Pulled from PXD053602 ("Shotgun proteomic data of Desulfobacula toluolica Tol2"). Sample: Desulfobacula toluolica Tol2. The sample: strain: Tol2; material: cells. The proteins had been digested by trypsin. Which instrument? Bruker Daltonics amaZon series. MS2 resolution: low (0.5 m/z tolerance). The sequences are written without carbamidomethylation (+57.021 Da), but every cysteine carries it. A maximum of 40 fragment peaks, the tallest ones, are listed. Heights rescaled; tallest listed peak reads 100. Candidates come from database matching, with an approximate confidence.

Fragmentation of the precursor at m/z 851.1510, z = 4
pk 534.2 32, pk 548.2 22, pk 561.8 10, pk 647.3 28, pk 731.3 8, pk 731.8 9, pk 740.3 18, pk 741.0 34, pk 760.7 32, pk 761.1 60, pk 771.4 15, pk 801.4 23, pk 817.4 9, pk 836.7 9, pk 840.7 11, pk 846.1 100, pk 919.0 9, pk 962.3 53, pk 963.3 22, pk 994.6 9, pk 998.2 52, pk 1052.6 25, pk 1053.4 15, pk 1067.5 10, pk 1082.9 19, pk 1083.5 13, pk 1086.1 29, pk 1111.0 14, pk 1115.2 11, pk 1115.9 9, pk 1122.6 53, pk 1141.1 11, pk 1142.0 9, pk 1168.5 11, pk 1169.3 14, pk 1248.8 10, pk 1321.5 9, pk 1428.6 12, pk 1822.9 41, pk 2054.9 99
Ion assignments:
- y4, 548.2
- y5, 647.3
- y8, 1067.5
- y8++, 534.2
- y12++, 740.3
- y16, 2054.9
- y18+++, 761.1
- b10, 1122.6
- b10++, 561.8
- b16++, 962.3
- b19++, 1111.0
- b19+++, 741.0
- b20++, 1168.5
- b22++, 1321.5
- b25+++, 998.2
- b26+++, 1052.6
- b27+++, 1086.1
- y12-H2O++, 731.3
- y27+++ or y17-H2O++, 1082.9
Possible identities:
#1 RPGAYAFVMEPKPYWEPAEDCFIVHYTK (good)
Modified residues: only the fixed ones | Formula: C160H225N37O42S2 | Calculated monoisotopic mass: 3400.6049 Da | Error: -8.8 ppm | Intensity explained: 60% | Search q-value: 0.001 | From protein: Conserved uncharacterized protein (TOL2_C14740, K0NLU4) | Location: 100-127 | Taxon: Desulfobacula toluolica | Measured neutral mass: 3400.575 Da | Order taken from the database: R1-E10, P11-K12, P13-E16, P17-E19, C21-F22